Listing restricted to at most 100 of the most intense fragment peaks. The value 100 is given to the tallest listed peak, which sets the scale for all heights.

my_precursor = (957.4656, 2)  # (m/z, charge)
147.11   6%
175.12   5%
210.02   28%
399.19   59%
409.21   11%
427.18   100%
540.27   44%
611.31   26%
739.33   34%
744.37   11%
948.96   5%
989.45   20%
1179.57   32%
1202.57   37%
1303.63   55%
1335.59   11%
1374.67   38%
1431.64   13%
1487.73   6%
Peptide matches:
1. (pyro)-QSDILATGGVHIGGTDFDK (good)
Formula: C83H128N22O30; Precursor mass error: -0.0 ppm; Bond coverage: 8 of 18; Source protein: DnaK protein (PP_4849, Q88DH6); Location: 210-228; Species: Pseudomonas putida; Precursor neutral mass: 1912.917 Da; Stretches of unproven order: Q1-I4, G8-V10, H11-I12, G13-D16, F17-D18
Annotation:
147.11 → y1
399.19 → a4
409.21 → y3
427.18 → b4
540.27 → b5
611.31 → b6
739.33 → y7
744.37 → y15++
948.96 → p-NH3++
989.45 → y9
1202.57 → y12
1303.63 → y13
1374.67 → y14
1487.73 → y15

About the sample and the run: The origin of the sample is Pseudomonas putida KT2440. Proteins were proteolysed with trypsin. The data come from LTQ Orbitrap XL.